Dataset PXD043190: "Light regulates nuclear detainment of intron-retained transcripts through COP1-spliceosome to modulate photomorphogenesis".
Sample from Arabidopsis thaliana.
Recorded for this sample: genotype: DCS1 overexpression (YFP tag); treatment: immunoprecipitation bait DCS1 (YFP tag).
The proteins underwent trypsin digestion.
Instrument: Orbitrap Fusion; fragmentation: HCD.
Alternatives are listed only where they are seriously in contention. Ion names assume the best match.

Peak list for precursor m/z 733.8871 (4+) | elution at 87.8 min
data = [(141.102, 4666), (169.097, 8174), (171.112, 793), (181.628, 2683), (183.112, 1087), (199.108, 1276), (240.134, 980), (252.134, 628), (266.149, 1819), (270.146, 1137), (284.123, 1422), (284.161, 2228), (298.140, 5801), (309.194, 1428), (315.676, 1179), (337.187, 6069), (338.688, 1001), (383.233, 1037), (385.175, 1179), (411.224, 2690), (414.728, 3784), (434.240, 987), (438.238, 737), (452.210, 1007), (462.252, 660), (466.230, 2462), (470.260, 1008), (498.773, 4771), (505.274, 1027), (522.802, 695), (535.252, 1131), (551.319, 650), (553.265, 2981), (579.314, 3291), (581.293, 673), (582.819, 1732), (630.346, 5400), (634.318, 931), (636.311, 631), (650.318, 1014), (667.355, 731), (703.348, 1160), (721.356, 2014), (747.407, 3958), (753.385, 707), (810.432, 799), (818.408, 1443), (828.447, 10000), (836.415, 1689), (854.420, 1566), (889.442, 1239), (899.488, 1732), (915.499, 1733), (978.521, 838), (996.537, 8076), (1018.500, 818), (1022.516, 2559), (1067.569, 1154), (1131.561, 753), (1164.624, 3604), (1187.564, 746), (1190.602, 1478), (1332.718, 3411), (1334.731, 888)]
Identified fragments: 462.252 [y4]; 630.346 [y6 +PA]; 315.676 [y6^2]; 828.447 [y8 +PT]; 414.728 [y8^2]; 899.488 [y9 +A]; 996.537 [y10 +P]; 498.773 [y10^2]; 1067.569 [y11 +A]; 1164.624 [y12 +P]; 582.819 [y12^2]; 1332.718 [y14 +PA]; 470.260 [b5]; 753.385 [b8 +PAD]; 854.420 [b9 +T]; 1022.516 [b11 +PA]; 1190.602 [b13 +PA]; 810.432 [y8-H2O]; 978.521 [y10-H2O]; 183.112 [b2-H2O]; 284.161 [b3-H2O]; 836.415 [b9-H2O]; 141.102 [PA-CO internal]; 169.097 [PA internal]; 171.112 [TP-CO internal]; 199.108 [TP internal]; 240.134 [APA internal]; 252.134 [TPA-H2O internal]; 266.149 [PAP internal]; 270.146 [TPA internal]; 284.123 [PAD internal]; 298.140 [PAE internal]; 337.187 [PAPA internal]; 385.175 [PADT internal]; 411.224 [PAEI internal]; 434.240 [PAPAP internal]; 466.230 [PAPAE internal]; 505.274 [PAPAPA internal]; 553.265 [PAPADT internal]; 579.314 [PAPAEI internal]; 581.293 [PTPADV internal]
Candidate: VTTPAPADTPAPAPAEIPAPAPAPTPADVTK
Reliability: 0.90
Other possibilities: none found
Monoisotopic mass: 2931.5230 Da
Precursor error: -1.2 ppm
Explained intensity: 79%
Backbone bonds with an ion: 13 of 30
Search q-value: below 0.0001